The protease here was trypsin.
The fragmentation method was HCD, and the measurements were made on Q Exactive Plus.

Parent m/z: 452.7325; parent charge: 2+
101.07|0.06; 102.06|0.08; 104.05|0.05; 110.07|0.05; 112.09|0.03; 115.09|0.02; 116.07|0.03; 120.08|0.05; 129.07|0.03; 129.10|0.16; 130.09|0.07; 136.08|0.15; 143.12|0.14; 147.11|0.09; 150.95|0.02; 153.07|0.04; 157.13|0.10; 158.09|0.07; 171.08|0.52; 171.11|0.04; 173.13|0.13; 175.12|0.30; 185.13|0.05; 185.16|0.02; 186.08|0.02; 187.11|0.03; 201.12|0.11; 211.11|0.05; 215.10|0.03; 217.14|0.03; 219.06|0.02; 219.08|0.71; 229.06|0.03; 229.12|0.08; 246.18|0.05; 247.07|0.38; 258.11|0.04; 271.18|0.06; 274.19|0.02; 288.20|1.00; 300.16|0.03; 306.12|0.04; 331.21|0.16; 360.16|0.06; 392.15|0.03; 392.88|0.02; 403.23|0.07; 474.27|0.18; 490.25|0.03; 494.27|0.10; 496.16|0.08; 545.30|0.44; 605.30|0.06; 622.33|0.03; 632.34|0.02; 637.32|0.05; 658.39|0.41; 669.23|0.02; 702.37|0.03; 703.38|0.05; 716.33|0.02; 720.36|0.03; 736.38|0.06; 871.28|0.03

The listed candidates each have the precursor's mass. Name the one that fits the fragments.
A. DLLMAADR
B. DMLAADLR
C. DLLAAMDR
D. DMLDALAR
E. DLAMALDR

B - DMLAADLR. Matched b and y ions by option: 2 for A, 8 for B, 2 for C, 5 for D and 6 for E.

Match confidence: near certain, 99%
Annotation:
104.05 immonium M
112.09 immonium R-NH3
157.13 int LA-CO
158.09 y1-NH3
175.12 y1
185.13 int LA
201.12 int DL-CO
219.08 a2
229.06 b2-H2O
229.12 int DL
247.07 b2
258.11 int AAD
271.18 y2-NH3
288.20 y2
300.16 int ADL
360.16 b3
403.23 y3
474.27 y4
545.30 y5
658.39 y6